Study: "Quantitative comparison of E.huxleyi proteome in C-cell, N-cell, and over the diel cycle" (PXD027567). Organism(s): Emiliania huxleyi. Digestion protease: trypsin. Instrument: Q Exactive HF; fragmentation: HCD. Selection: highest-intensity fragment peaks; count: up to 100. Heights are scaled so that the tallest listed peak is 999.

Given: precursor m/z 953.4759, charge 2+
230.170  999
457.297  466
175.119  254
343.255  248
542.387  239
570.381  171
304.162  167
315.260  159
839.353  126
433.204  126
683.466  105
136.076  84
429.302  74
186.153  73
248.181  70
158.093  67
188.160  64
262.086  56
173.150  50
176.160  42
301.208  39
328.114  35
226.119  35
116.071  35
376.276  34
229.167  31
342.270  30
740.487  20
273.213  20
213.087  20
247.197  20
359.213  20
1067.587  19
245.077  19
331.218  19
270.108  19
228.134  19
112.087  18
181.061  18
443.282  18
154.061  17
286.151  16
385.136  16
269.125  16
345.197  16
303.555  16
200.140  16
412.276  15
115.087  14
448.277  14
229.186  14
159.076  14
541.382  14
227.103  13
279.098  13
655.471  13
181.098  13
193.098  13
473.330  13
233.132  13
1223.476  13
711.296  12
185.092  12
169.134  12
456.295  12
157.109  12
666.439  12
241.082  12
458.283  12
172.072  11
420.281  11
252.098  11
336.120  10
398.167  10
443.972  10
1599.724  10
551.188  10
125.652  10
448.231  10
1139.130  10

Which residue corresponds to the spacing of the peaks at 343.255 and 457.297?
Taking the difference yields 114.042, in agreement with asparagine (N), residue mass 114.043.

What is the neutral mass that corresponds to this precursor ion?
It comes to 1904.937 Da, via (m/z − 1.00728) × 2.

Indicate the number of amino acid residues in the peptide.
Number of residues: 15.

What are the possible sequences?
1) [+229.1629]-INILGPDDAGYDEER, confident

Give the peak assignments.
whole tag (230.170), b2 (457.297), y1 (175.119), b1 (343.255), a3 (542.387), b3 (570.381), y2 (304.162), a1 (315.260), y7 (839.353), y3 (433.204), b4 (683.466), immonium Y (136.076), a2 (429.302), y1-NH3 (158.093), internal PDD (328.114), b5 (740.487), internal PD (213.087), b8 (1067.587), internal DE (245.077), internal GPD (270.108), internal NI (228.134), immonium R-NH3 (112.087), y2-H2O (286.151), internal GPDD (385.136), internal NI-CO (200.140), internal YD (279.098), a4 (655.471), y11 (1223.476), y5 (711.296), internal PD-CO (185.092), y1-H2O (157.109), b4-NH3 (666.439), internal GYD (336.120)

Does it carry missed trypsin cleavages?
No, none.

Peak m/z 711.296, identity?
The m/z 711.296 peak is y5, meaning the last 5 residues (YDEER), charge 1+.

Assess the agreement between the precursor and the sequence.
Error in ppm: +2.8 (calculated m/z 953.4732).

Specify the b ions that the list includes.
b1, b2, b3, b4, b5 and b8.